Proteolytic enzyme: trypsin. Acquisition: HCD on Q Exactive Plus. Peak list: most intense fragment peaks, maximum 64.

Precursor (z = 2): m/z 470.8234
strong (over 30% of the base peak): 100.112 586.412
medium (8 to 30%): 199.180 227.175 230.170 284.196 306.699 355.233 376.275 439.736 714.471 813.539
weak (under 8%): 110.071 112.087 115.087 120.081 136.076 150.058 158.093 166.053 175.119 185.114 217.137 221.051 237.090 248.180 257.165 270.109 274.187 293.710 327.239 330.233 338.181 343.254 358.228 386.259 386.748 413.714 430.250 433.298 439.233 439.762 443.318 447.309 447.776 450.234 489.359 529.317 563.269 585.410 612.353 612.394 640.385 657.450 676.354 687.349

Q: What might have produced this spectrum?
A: LLGAPIK[TMT6plex] - 98%

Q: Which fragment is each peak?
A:
586.412 → y(3)
714.471 → y(5)
284.196 → b(3)
376.275 → y(1)
199.180 → a(2)
230.170 → tag ion
227.175 → b(2)
355.233 → b(4)
327.239 → a(4)
489.359 → y(2)
657.450 → y(4)

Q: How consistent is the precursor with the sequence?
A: Theoretical m/z 470.8233; mass error +0.3 ppm.

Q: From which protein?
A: DEAD/DEAH box helicase (E8L03_05165, A0ABX6NKZ1), residues 342 to 348.

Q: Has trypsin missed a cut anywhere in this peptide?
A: Missed sites: 0.